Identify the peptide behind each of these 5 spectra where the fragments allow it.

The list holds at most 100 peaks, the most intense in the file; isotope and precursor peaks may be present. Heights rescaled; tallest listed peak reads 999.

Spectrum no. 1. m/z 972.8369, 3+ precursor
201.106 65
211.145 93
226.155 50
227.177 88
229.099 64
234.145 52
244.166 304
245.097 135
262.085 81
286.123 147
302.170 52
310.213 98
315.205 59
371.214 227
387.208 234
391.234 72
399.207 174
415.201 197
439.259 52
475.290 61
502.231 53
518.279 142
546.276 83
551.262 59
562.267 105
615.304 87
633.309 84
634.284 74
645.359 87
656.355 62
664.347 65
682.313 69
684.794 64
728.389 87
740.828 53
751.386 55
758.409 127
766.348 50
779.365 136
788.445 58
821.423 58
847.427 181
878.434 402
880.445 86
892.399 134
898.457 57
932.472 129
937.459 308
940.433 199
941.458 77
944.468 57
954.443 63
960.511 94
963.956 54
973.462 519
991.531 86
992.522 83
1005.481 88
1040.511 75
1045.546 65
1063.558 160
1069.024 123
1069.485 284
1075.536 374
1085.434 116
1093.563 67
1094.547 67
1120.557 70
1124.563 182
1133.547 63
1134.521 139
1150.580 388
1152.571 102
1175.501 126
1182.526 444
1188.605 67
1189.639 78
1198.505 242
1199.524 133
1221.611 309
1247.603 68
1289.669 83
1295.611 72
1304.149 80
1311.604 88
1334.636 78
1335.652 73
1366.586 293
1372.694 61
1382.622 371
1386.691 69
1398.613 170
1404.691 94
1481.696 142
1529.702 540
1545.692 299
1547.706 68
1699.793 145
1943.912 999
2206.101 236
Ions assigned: y(7) (847.427), y(8) (960.511), y(9) (1075.536), y(11) (1289.669), y(12) (1404.691), y(18) 2+ (1040.511), y(19) 2+ (1069.024), y(22) 2+ (1247.603), y(23) 2+ (1304.149), b(2) (211.145), b(3) (310.213), y(12)-H2O (1386.691), b(10)-NH3 (992.522)
Peptide matches:
1) IPVLEN[Deamidated]LGATLDQFDTIDLSDNEVRK [very likely, 85%]
Molecular formula: C127H206N32O46
Cleavages seen: 10 of 25
Neutral mass: 2915.489 Da

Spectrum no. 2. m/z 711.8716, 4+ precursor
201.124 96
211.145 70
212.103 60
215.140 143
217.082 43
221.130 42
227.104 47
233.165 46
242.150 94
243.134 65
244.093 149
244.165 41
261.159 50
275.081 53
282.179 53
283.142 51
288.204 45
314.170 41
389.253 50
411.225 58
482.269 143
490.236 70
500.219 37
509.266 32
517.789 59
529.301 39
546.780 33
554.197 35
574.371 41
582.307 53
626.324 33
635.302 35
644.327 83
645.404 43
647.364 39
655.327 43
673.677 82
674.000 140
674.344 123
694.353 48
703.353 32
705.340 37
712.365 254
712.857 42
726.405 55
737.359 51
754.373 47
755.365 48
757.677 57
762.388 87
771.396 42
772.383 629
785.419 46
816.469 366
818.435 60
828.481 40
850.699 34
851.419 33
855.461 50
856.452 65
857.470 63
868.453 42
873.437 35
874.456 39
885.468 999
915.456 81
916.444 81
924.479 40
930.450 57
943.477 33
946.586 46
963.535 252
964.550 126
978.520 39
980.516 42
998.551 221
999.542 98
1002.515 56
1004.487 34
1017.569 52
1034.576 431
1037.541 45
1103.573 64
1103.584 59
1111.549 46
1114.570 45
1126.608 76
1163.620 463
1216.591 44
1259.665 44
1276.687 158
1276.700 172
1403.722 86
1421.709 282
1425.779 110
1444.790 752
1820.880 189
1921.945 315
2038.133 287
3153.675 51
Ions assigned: y(2) (288.204), y(3) (389.253), y(4) (574.371), y(5) (645.404), y(7) (816.469), y(8) (963.535), y(8) 2+ (482.269), y(9) (1034.576), y(9) 2+ (517.789), y(10) (1163.620), y(10) 2+ (582.307), y(11) (1276.700), y(13) (1444.790), y(17) 2+ (980.516), b(5) (529.301), b(6) (644.327), b(7) (772.383), b(8) (885.468), b(9) (998.551), b(10) (1126.608), y(11)-NH3 (1259.665), y(14)-NH3 2+ (771.396), y(15)-NH3 2+ (851.419), y(16)-NH3 2+ (915.456), b(6)-H2O (626.324), b(7)-H2O (754.373), b(7)-NH3 (755.365), b(8)-NH3 (868.453), b(11)-NH3 2+ (635.302), a(8) (857.470), internal NP (212.103), internal TL (215.140), internal QI (242.150), internal LE (243.134), internal DQ (244.093), internal C[Carbamidomethyl]N (275.081), internal PAL (282.179), internal NPA (283.142), internal ALE (314.170), internal PALE (411.225)
Peptide matches:
1) KGTLEDQIIQC[Carbamidomethyl]NPALEAFGNAK[Carbamidomethyl]TIR [likely, 75%]
Neutral mass: 2843.457 Da

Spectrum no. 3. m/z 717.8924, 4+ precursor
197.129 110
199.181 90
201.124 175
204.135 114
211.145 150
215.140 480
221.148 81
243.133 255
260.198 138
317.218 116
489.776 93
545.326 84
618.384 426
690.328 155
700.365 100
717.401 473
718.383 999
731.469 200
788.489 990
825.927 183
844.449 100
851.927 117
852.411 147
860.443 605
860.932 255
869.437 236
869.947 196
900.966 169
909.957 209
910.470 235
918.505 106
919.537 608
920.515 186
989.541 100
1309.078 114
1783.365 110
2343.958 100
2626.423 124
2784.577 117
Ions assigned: y(2) (204.135), y(3) (317.218), y(6) (618.384), y(7) (731.469), y(8) (788.489), y(9) (919.537), y(25) (2626.423), b(2) (243.133), b(15) 2+ (825.927), b(16) 2+ (869.437), b(16)-H2O 2+ (860.443), b(16)-NH3 2+ (860.932), b(17)-NH3 2+ (910.470), a(2) (215.140), internal LS (201.124), b(16) 2+ isotope (869.947)
Peptide matches:
1) ELVSDTNQHVK[Carbamidomethyl]SALASVIMGLSTILGK [long shot, 20%]
2) ELVSDTNQH[Carbamidomethyl]VKSALASVIMGLSTILGK [long shot, 10%]
3) ELVSD[Carbamidomethyl]TNQHVKSALASVIMGLSTILGK [long shot, 5%]
Same sequence; the site is what is uncertain.
Neutral mass: 2867.540 Da

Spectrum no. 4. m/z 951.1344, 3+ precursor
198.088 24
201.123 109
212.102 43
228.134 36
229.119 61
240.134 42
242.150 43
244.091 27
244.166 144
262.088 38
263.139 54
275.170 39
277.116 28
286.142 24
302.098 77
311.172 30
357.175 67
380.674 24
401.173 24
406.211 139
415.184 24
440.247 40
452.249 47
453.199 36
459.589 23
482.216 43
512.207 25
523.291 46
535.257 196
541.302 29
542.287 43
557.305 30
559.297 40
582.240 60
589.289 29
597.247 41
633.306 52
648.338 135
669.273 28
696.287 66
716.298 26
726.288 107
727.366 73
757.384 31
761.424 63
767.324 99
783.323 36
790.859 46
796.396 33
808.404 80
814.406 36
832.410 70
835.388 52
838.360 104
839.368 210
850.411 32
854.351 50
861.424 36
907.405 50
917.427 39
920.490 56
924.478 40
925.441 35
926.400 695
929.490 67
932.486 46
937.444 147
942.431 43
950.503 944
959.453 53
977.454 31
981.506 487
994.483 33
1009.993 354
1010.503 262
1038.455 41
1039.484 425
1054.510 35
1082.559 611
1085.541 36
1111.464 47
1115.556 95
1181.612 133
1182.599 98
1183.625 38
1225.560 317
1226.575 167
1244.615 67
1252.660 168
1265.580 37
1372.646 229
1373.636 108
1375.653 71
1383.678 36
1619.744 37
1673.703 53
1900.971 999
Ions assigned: y(2) (275.170), y(3) (406.211), y(4) (535.257), y(5) (648.338), y(6) (761.424), y(7) (924.478), y(8) (981.506), y(9) (1082.559), y(10) (1181.612), y(11) (1252.660), y(19) 2+ (1009.993), b(6) (559.297), b(8) (832.410), b(9) (929.490), b(4)-H2O (357.175), b(6)-H2O (541.302), b(7)-H2O (727.366), b(8)-H2O (814.406), internal AAV (242.150), internal EGG (244.091), internal PPEE (453.199), internal PPEEE (582.240), y(19) 2+ isotope (1010.503)
Peptide matches:
1) TSVSLAWSPPEEEGGAAVTGYLIEMQK selected as M+1 [very likely, 90%]
Molecular formula: C126H196N30O43S
Cleavages seen: 13 of 26
Neutral mass: 2850.381 Da (M+1 peak)

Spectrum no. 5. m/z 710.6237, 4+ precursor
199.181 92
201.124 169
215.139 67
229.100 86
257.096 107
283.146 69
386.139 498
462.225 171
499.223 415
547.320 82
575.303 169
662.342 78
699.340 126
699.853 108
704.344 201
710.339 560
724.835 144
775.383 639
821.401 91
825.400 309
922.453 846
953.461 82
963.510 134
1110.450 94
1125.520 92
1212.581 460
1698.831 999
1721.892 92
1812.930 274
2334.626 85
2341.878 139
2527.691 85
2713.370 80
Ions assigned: y(5) (547.320), y(6) (662.342), y(7) (825.400), y(8) (953.461), y(10) (1125.520), y(11) (1212.581), y(12) 2+ (699.340), y(14) 2+ (821.401), y(15) (1698.831)
Peptide matches:
1) GALSGSLETVILGLMK[Carbamidomethyl]STAQYDASEIK [long shot, 35%]
Neutral mass: 2838.466 Da

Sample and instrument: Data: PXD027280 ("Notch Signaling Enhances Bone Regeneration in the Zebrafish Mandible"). Sampled organism(s): Danio rerio. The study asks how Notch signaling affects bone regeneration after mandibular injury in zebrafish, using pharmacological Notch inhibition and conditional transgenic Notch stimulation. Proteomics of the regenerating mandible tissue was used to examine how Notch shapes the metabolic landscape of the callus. Proteolysis: trypsin. Instrument of acquisition: Q Exactive HF. Fragment m/z values are singly charged equivalents where a charge could be assigned, and as recorded otherwise.